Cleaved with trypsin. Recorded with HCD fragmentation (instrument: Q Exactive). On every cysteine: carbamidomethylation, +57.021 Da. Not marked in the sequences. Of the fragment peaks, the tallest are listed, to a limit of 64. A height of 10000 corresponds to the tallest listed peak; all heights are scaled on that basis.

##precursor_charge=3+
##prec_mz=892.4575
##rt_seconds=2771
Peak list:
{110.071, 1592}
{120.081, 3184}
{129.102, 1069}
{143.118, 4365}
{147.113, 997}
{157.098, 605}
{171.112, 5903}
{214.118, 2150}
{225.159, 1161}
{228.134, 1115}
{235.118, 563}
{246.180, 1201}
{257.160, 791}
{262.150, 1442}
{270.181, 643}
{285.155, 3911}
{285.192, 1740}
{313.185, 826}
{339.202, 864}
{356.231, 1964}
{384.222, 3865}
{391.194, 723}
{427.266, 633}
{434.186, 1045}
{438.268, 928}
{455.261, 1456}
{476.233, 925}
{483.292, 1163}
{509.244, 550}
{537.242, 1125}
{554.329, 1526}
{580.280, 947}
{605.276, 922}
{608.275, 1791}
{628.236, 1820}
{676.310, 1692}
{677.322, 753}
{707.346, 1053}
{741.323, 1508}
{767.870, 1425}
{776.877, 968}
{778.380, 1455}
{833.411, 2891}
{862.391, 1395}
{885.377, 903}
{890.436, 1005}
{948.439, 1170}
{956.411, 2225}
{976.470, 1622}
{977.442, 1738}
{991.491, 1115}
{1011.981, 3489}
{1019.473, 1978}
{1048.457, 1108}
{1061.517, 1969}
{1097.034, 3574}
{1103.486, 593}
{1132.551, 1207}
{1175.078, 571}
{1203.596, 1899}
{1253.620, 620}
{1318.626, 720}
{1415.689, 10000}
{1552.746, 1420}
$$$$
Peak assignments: 262.150 y2+ +SR, 391.194 y3+ +E, 833.411 y7+, 948.439 y8+ +D, 1019.473 y9+ +A, 1132.551 y10+ +L, 1318.626 y11+ +W, 1415.689 y12+ +P, 1552.746 y13+ +H, 776.877 y13++, 890.436 y15++ +NI, 976.470 y17++ +GD, 1011.981 y18++ +A, 1061.517 y19++ +V, 1097.034 y20++ +A, 1175.078 y22++ +GV, 1203.596 y23++ +G, 171.112 b2+ +AV, 270.181 b3+ +V, 384.222 b5+ +GG, 483.292 b6+ +V, 554.329 b7+ +A, 767.870 y13-H2O++, 143.118 a2+, 356.231 a5+, 129.102 internal-VG-CO, 157.098 internal-VG, 214.118 internal-VGG, 228.134 internal-NI, 235.118 internal-HP, 285.155 internal-GGVA, 313.185 internal-VVGG, 110.071 immonium H
Ranking:
  AVVGGVAVAGDNIHPWLADNQTVESR	50%
  AVVGGVAVAGDNIHPWIADNQTVESR	50%
The sequence fits with Ile and with Leu.